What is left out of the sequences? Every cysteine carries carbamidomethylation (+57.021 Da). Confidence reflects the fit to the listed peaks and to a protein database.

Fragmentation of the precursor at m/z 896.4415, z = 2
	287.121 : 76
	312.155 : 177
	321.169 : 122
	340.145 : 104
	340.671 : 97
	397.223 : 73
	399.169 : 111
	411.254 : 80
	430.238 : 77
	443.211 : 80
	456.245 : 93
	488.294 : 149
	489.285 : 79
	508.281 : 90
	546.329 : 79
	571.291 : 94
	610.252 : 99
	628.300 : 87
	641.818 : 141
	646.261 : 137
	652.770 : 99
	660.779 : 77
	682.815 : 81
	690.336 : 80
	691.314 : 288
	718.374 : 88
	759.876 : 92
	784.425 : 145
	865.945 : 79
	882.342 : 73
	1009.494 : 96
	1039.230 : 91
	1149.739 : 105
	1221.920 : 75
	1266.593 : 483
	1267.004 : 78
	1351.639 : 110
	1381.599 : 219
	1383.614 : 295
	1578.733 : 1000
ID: TLPVDPCTFASDMPIK
Confidence: probable
Elemental formula: C79H126N18O25S2
Share of listed intensity explained: 29%
Cleavages seen: 5 of 15
Protein's organism: Mus musculus
Residues whose order the peaks leave open: T1-V4, P6-C7, T8-A10, S11-D12, M13-K16
Assigned peaks: 488.294: y4; 690.336: y6; 1009.494: y9; 1266.593: y11; 1381.599: y12; 691.314: y12^2; 411.254: b4; 508.281: b5-H2O; 312.155: internal PVD

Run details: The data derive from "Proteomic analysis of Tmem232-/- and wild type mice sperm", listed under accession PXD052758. Derived from Mus musculus. The sample: material: sperm from caudal epididymis; time: 8 weeks old; multiplexed genotypes: Tmem232 knockout and wild type. Digestion enzyme: trypsin. The peptides were measured on timsTOF Pro. The peak lists were processed by MaxQuant, which moves fragments of known charge to their 1+ m/z.